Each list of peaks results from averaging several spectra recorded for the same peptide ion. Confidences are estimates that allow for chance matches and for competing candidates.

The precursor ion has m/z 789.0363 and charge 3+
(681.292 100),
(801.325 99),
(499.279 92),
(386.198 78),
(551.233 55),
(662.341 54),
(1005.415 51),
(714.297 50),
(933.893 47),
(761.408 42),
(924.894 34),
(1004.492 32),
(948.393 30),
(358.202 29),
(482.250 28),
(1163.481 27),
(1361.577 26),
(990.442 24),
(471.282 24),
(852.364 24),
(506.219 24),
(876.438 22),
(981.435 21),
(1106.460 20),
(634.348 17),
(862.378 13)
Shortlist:
* ASNLIYVDQPTGTGFSYSSDSR	0.99
Formula: C102H153N27O38 | Calculated mass: 2364.0870 Da | Backbone bonds with an ion: 13 of 21
Explained peaks: {"a4": 358.202, "b4": 386.198, "a5": 471.282, "b5-NH3": 482.250, "b5": 499.279, "internal YVDQ": 506.219, "y5": 551.233, "a6": 634.348, "b6": 662.341, "y13++": 681.292, "y6": 714.297, "b7": 761.408, "y7": 801.325, "y16++": 852.364, "b8": 876.438, "y17-H2O++": 924.894, "y17++": 933.893, "y8": 948.393, "y18-H2O++": 981.435, "y18++": 990.442, "b9": 1004.492, "y9": 1005.415, "y10": 1106.460, "y11": 1163.481, "y13": 1361.577}

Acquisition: This sample is of Zea mays origin. Fragmented using CID.